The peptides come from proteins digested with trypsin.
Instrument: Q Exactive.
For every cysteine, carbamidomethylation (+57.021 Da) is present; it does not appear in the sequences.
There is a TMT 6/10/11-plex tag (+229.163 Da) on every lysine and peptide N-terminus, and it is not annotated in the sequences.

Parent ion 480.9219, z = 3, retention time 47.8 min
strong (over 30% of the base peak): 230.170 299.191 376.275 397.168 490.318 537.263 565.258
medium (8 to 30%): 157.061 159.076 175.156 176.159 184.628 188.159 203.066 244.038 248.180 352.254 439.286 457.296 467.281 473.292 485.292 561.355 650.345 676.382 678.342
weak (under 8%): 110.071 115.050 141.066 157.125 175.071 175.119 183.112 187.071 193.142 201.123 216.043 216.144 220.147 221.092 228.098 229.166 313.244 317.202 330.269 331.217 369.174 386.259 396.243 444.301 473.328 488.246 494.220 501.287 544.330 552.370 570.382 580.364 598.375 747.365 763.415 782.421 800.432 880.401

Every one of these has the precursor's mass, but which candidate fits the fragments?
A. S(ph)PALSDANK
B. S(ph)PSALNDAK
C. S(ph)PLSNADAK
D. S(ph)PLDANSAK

A, sequence S(ph)PALSDANK. Ion matches (b and y): 10 for A, 4 for B, 3 for C and 3 for D.

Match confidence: secure, 99%
Marked peaks: 376.275 [y1], 490.318 [y2], 561.355 [y3], 676.382 [y4], 763.415 [y5], 397.168 [b1], 494.220 [b2], 565.258 [b3], 678.342 [b4], 880.401 [b6], 473.292 [y2-17], 544.330 [y3-17], 396.243 [b2-98], 467.281 [b3-98], 580.364 [b4-98], 747.365 [b5-18], 782.421 [b6-98], 369.174 [a1], 537.263 [a3], 650.345 [a4], 159.076 [int. DA-28], 175.071 [int. SD-28], 183.112 [int. LS-18], 187.071 [int. DA], 201.123 [int. LS], 203.066 [int. SD], 230.170 [whole tag]